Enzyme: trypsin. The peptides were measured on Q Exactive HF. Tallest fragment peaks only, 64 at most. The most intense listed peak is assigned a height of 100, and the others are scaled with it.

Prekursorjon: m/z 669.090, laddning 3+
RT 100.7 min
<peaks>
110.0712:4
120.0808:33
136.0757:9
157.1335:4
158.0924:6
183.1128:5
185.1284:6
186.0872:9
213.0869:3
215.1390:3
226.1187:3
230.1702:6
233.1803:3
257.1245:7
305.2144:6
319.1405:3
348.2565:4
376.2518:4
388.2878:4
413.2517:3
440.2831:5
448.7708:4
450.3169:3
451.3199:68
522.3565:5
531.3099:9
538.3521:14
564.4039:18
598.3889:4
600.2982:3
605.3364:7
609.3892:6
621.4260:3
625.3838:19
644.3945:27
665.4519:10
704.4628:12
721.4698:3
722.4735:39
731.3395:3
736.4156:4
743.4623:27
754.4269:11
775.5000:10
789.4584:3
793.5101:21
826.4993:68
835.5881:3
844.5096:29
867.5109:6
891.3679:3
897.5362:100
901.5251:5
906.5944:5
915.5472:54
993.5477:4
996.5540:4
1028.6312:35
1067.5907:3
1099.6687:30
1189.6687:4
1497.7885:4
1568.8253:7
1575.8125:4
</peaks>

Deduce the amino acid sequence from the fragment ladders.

Neutral mass 2004.248 Da (precursor m/z 669.090, 3+).

y ladder as read from the C-terminus, with water plus a proton (19.018) as the base:
y1 451.3199: +432.3021 = K(+304.21)
y2 564.4039: +113.0840 = L/I
y3 665.4519: +101.0480 = T
y4 722.4735: +57.0216 = G
y5 793.5101: +71.0366 = A
y6 906.5944: +113.0843 = L/I
Last y ion to MH+: 1098.66 = a gap, not read here

b series, N-terminal residue first, counted from a proton (1.007):
b2 531.3099: +530.3026 = possibly E + P, after taking off the terminal +304.21
b3 644.3945: +113.0846 = L/I
b4 743.4623: +99.0678 = V
b5 844.5096: +101.0473 = T
b6 915.5472: +71.0376 = A
b7 1028.6312: +113.0840 = L/I
b8 1099.6687: +71.0375 = A

Combined: <530.3026>LVTALALAGTLK(tmtpro). These steps give only the mass of each gap. I and L are not distinguished.

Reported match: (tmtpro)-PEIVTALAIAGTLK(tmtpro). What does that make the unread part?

Gap 530.3026 -> (tmtpro)-PE (530.303)
The peptide's calculated mass is 2004.248 Da.

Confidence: very strong
Peak annotations:
mz,ion
157.1335,internal AL-CO
185.1284,internal AL
215.1390,internal TL
305.2144,tag ion
451.3199,y1
531.3099,b2
564.4039,y2
644.3945,b3
665.4519,y3
704.4628,y4-H2O
722.4735,y4
743.4623,b4
775.5000,y5-H2O
793.5101,y5
826.4993,b5-H2O
844.5096,b5
897.5362,b6-H2O
906.5944,y6
915.5472,b6
1028.6312,b7
1099.6687,b8